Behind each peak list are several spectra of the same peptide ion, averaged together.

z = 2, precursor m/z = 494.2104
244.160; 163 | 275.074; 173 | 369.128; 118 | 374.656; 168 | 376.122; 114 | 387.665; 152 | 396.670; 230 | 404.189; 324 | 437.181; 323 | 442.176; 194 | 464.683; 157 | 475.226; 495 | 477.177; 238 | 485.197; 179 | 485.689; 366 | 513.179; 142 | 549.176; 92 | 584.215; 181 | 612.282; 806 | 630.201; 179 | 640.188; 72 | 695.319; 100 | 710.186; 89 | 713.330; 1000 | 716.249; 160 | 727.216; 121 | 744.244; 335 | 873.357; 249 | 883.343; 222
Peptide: NC[Carbamidomethyl]THAC[Carbamidomethyl]PK
Posterior probability: 99%
Next best: nothing close
PTMs: carbamidomethylation on C2 and carbamidomethylation on C6 | Formula: C38H62N14O13S2 | Intensity explained: 75% | Order not shown by the fragments: P7-K8
Interpreted peaks:
y2	244.160
b2	275.074
int(HAC[Carbamidomethyl])	369.128
b3	376.122
y3	404.189
y7++	437.181
y4	475.226
p-H2O++	485.197
p-NH3++	485.689
b4	513.179
b5	584.215
y5	612.282
y6-H2O	695.319
y6	713.330
a6	716.249
b6-NH3	727.216
b6	744.244
y7	873.357

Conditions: The sample analysed here came from Zea mays. Precursor fragmentation: CID.